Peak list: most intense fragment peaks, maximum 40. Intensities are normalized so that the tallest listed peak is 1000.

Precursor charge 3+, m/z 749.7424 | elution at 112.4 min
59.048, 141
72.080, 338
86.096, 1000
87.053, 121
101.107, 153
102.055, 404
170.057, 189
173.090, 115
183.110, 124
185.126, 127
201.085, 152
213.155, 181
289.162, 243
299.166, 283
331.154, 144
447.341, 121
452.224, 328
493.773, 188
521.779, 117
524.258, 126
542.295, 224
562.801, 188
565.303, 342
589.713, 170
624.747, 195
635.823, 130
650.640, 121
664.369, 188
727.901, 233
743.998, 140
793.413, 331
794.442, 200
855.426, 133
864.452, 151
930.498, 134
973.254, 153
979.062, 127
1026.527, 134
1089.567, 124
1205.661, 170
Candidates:
- LANLFNQAGIVEIAEVIYNR - good, 90%
PTMs: none | Theoretical neutral mass: 2246.2059 Da | Mass error: -0.2 ppm | Cleavages seen: 9 of 19 | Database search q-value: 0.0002 | Source protein: 31 kDa ribonucleoprotein (L484_017695, W9SGL6) | Measured neutral mass: 2246.205 Da
Assigned peaks:
immonium L/I: 86.10
immonium E: 102.06
y4: 565.30
immonium V: 72.08
y6: 793.41
y3: 452.22
b3: 299.17
y2: 289.16
b5-17: 542.30
y5: 664.37
y10: 1205.66
internal-AE: 201.09
y7: 864.45
b8-17: 855.43
b2: 185.13
y9-17: 1089.57
internal-AE-28: 173.09

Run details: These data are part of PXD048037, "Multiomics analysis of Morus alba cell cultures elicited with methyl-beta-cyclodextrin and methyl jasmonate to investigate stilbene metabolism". The sample was obtained from Morus alba. Sample details: material: suspension culture cells; extract: total protein, phenol extraction, tryptic digest; time: 24 h. The protease used was trypsin. MS instrument: 6550 iFunnel Q-TOF LC/MS | fragmentation: CID.